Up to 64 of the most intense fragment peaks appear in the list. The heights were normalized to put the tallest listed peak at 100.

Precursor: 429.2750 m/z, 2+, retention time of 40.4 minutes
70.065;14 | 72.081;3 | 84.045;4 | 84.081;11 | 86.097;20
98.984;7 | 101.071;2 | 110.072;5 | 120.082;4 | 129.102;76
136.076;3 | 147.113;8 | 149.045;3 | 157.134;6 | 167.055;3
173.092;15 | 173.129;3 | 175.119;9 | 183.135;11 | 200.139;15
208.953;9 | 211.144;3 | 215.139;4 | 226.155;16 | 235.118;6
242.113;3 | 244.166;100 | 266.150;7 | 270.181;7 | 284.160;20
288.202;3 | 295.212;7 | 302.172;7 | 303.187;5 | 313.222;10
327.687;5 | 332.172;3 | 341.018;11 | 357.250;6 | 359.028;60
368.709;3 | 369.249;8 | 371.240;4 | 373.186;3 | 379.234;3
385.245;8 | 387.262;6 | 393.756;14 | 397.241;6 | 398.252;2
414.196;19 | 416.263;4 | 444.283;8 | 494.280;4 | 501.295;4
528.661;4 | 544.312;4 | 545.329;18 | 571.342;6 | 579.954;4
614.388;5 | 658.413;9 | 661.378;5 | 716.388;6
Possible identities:
1) AKLTSIPK (99%)
Modified residues: none
Elemental formula: C39H72N10O11
Calculated monoisotopic mass: 856.5382 Da
Precursor error: -3.2 ppm
Explained intensity: 57%
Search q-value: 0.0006
Protein: Asporin (Aspn, Q99MQ4)
Location: 223-230
Peptide ends: one end was not made by the enzyme
Identified fragments: y1 147.11 | y2 244.17 | y3 357.25 | y4 444.28 | y5 545.33 | y6 658.41 | y7^2 393.76 | b2 200.14 | b3 313.22 | b6 614.39 | y1-18 129.10 | y2-18 226.16 | y7-17^2 385.25 | b3-18 295.21 | b4-17 397.24 | internal-LTS-18 284.16 | internal-LTS 302.17 | P immonium 70.07 | K-17 immonium 84.08 | L/I immonium 86.10

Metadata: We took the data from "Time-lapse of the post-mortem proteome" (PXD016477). organism=Mus musculus. Recorded for this sample: strain: CBB6F1; material: mandible (dentary); genotype: wild type; treatment: post-mortem at 21 °C; time: 24 h post-mortem. Cleaved with trypsin. The instrument used was Q Exactive.